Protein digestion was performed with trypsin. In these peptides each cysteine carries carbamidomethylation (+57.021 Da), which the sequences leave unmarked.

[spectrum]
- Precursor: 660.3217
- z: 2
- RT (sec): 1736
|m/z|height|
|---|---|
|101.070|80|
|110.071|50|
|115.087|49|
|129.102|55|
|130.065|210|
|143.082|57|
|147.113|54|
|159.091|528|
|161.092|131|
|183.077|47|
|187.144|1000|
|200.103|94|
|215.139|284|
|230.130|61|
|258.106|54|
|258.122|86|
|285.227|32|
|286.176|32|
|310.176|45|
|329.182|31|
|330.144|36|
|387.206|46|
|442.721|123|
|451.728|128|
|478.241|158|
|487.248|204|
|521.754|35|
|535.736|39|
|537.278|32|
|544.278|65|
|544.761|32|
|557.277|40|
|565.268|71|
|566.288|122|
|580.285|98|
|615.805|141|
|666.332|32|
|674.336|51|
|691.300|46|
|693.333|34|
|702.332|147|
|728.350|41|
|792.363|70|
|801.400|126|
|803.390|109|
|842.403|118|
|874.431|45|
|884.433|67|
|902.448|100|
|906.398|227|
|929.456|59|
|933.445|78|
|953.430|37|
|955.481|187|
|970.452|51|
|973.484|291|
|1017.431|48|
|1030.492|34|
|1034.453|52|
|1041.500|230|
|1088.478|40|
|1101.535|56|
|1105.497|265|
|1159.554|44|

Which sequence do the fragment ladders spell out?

For precursor m/z 660.3217 and charge 2+: neutral mass 1318.629 Da.

y series, C-terminal residue first, counted from water plus a proton (19.018):
y1 147.113: +128.095 = K
y2 310.176: +163.063 = Y
y4 544.278: +234.102 = a gap that may be A + Y, or F + S, or H + P (this step gives no order)
y5 691.300: +147.022 = M(+15.99)
y6 792.363: +101.063 = T
y7 906.398: +114.035 = N
y8 1034.453: +128.055 = Q
y9 1105.497: +71.044 = A
Last y ion to whole peptide (MH+): 214.14 = a gap that may be L/I + T (this step gives no order)

b ions: N-terminus first, starting mass one proton (1.007):
b2 215.139: +214.132 = a gap that may be L/I + T (this step gives no order)
b3 286.176: +71.037 = A

Result: {214.132}AQNTM(ox){234.102}YK, incomplete where a mass is shown.

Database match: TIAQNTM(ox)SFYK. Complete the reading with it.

TI weighs 214.132, for the gap of 214.132.
SF weighs 234.100, for the gap of 234.102.
The whole peptide comes to 1318.623 Da, against 1318.629 measured.

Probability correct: 99%
Annotated peaks:
147.113 → y1
310.176 → y2
544.278 → y4
691.300 → y5
792.363 → y6
906.398 → y7
1034.453 → y8
1105.497 → y9
215.139 → b2
286.176 → b3
129.102 → y1-18
842.403 → y7-64
1017.431 → y8-17
1041.500 → y9-64
1088.478 → y9-17
187.144 → a2
101.070 → Imm-Q